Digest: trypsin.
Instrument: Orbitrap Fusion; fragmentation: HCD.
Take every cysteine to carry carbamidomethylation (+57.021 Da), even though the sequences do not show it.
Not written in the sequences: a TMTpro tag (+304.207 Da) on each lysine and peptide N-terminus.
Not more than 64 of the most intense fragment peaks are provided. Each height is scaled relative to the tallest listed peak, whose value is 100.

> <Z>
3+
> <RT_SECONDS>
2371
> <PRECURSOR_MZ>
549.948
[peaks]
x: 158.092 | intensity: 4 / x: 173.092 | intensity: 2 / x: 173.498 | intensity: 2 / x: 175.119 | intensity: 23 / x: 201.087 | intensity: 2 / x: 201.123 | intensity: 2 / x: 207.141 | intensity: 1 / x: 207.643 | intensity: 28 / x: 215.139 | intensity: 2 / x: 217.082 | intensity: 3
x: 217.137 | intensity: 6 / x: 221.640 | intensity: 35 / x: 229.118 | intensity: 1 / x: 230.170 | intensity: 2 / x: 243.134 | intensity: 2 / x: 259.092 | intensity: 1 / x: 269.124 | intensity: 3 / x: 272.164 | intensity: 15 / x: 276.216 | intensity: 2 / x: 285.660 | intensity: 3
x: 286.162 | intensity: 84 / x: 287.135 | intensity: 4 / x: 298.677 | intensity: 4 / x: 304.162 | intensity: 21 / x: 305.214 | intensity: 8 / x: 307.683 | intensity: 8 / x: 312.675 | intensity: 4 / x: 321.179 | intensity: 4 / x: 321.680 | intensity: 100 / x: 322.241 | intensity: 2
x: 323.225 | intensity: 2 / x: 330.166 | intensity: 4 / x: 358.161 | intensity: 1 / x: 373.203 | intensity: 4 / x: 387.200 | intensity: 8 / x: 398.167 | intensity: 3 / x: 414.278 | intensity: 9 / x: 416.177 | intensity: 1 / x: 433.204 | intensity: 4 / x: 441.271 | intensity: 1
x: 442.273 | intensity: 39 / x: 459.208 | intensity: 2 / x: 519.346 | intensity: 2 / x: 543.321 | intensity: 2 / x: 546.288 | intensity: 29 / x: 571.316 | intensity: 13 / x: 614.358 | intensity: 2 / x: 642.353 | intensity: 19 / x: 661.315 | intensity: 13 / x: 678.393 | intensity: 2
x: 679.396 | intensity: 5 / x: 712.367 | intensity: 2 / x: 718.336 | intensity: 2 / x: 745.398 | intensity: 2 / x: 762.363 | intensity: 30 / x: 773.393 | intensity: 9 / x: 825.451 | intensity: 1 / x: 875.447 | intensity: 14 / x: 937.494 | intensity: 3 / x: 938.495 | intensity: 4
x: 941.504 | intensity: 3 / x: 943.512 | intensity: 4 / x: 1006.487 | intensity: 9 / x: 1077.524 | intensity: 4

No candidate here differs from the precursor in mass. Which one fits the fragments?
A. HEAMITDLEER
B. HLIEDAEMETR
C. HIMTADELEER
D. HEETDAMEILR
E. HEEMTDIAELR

Candidate A, HEAMITDLEER.

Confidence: high
What each peak is: 321.68 b3++ | 286.16 b2++ | 442.27 b1 | 221.64 b1++ | 762.36 y6 | 546.29 y4 | 175.12 y1 | 304.16 y2 | 642.35 b3 | 875.45 y7 | 661.32 y5 | 571.32 b2 | 773.39 b4 | 414.28 a1 | 1006.49 y8 | 305.21 intact tag | 387.20 b4++ | 158.09 y1-NH3 | 330.17 int. ITD | 1077.52 y9 | 312.68 b3-H2O++ | 287.14 y2-NH3 | 433.20 y3 | 217.08 int. TD | 201.09 int. EA | 201.12 int. DL-CO | 243.13 int. LE | 215.14 int. IT | 614.36 a3 | 745.40 a4 | 459.21 int. TDLE | 543.32 a2 | 173.09 int. EA-CO | 229.12 int. DL | 416.18 y3-NH3 | 358.16 int. DLE | 259.09 int. EE